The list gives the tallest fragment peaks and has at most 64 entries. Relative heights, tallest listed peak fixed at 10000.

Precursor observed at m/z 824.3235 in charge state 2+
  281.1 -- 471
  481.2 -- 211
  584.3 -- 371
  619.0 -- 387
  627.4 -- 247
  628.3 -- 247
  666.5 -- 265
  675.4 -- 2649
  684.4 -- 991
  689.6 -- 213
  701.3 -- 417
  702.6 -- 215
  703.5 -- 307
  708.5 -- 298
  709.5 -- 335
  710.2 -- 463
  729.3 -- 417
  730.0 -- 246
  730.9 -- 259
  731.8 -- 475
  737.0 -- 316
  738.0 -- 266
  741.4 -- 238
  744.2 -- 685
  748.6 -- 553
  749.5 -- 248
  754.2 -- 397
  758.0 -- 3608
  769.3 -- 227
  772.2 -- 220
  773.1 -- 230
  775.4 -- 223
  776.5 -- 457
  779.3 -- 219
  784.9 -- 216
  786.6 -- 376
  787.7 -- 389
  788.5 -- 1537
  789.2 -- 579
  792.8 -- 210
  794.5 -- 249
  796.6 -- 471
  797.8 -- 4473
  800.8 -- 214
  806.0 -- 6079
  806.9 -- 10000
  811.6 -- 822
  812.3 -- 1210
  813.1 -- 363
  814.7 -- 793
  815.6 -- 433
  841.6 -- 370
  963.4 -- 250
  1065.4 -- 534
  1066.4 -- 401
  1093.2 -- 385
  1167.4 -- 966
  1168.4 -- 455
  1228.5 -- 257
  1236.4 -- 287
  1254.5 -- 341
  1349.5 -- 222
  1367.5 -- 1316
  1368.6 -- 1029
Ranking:
1. EPSEEEDM[Oxidation]GFSLFD	good
PTMs: oxidation on M8 | Theoretical neutral mass: 1646.6294 Da | Precursor mass error: +1.8 ppm | Explained intensity: 12% | Bond coverage: 6 of 13 | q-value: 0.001 | Observed mass: 1646.632 Da | Order not shown by the fragments: E1-E6, D7-M8, F13-D14
Assigned peaks: y2 281.1, y4 481.2, y5 628.3, b6 701.3, b8 963.4, b10 1167.4, b10 isotope 1168.4, b11-H2O 1236.4, b11 1254.5, b12-H2O 1349.5, b12 1367.5, b12 isotope 1368.6

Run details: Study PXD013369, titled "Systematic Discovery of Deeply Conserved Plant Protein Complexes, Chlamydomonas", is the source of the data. Species sampled: Chlamydomonas reinhardtii. Experimental condition: run type: fraction series; strain: UTEX 2337 (cell wall-less); material: whole cells; extract: nuclear extract (CelLytic PN kit); method: size exclusion fractionation (BioSep-SEC-s4000), Orbitrap Fusion; fraction: 14. Proteolytic enzyme: trypsin. Fragment m/z values are accurate only to about 0.5.